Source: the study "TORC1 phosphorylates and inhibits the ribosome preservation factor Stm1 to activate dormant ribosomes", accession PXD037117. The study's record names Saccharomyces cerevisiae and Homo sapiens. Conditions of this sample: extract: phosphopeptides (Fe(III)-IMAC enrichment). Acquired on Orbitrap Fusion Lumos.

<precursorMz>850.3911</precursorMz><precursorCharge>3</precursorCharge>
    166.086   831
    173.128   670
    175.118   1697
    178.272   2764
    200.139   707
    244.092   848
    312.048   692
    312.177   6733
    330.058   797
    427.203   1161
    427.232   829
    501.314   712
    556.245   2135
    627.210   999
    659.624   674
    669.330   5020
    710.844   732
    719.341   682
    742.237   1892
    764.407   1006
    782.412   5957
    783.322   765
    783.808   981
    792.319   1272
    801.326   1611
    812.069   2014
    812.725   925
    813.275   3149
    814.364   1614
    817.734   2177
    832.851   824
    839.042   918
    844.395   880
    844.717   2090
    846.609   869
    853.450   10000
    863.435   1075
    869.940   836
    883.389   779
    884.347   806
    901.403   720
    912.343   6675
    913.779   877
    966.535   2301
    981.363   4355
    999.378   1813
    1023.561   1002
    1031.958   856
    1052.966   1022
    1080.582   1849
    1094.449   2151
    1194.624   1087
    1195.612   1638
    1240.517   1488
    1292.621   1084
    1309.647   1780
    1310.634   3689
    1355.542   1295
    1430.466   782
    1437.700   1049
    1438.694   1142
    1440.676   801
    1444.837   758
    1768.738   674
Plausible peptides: {"SRS[+79.9663]TDDAVSLQDNNLALLEDHR": "60%", "SRST[+79.9663]DDAVSLQDNNLALLEDHR": "20%", "S[+79.9663]RSTDDAVSLQDNNLALLEDHR": "15%"}
These differ only in where the modification sits.
Fragment matches under the best match: y1+ 175.12, internal QD 244.09, y2+ 312.18, y3+ 427.20, y7++ 427.23, y4+ 556.25, b5+ 627.21, y5+ 669.33, y12-NH3++ 710.84, b6+ 742.24, y6-H2O+ 764.41, y6+ 782.41, b14-NH3++ 783.81, b14++ 792.32, b7+ 813.28, b8-H3PO4+ 814.36, precursor-H3PO4+++ 817.73, precursor-NH3+++ 844.72, y7+ 853.45, a8+ 884.35, b9-H3PO4+ 901.40, b8+ 912.34, y8+ 966.54, b9-H2O+ 981.36, b9+ 999.38, y9+ 1080.58, b10-H2O+ 1094.45, y10+ 1194.62, b11+ 1240.52, y11-NH3+ 1292.62, y11+ 1309.65, b12+ 1355.54, y12+ 1437.70, y12+ isotope 1438.69